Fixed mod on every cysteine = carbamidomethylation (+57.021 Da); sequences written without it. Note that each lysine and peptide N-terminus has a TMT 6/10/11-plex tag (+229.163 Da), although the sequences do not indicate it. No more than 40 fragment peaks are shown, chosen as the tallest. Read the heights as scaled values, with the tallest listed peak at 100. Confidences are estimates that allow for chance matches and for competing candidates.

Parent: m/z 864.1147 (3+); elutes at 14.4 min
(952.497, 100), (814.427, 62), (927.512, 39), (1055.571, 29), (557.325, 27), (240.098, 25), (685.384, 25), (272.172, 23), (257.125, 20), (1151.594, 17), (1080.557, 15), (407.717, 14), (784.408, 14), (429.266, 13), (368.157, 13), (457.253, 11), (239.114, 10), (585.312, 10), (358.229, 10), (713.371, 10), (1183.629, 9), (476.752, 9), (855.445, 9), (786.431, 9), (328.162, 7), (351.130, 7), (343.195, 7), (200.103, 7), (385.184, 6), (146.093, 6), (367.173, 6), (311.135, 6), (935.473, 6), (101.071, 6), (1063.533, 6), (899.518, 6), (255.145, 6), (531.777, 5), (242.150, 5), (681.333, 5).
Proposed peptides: {"QAQQELQQQQAQPAAQQGQPR": "very strong, 99%"}
Calculated monoisotopic mass: 2589.3211 Da; Bond coverage: 17 of 20; Source protein: ATP-dependent RNA helicase DHH1 (CTHT_0018310, G0S2S5); Protein positions: 468-488; Observed mass: 2589.322 Da
Marked peaks: 101.071: Q immonium, 200.103: internal AQ, 242.150: internal LQ, 255.145: y2-NH3, 257.125: internal QQ, 272.172: y2, 328.162: internal AQQ, 358.229: b1, 385.184: internal QQQ, 429.266: b2, 457.253: y4, 476.752: y9²⁺, 557.325: b3, 585.312: y5, 685.384: b4, 713.371: y6, 784.408: y7, 786.431: a5, 814.427: b5, 855.445: y8, 899.518: a6, 927.512: b6, 935.473: y9-NH3, 952.497: y9, 1055.571: b7, 1063.533: y10-NH3, 1080.557: y10, 1151.594: y11, 1183.629: b8

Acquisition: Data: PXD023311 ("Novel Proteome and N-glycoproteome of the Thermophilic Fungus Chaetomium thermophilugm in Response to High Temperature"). The sample was obtained from Thermochaetoides thermophila. The peptides result from digestion with trypsin. Fragmentation by HCD; spectra measured on Q Exactive Plus.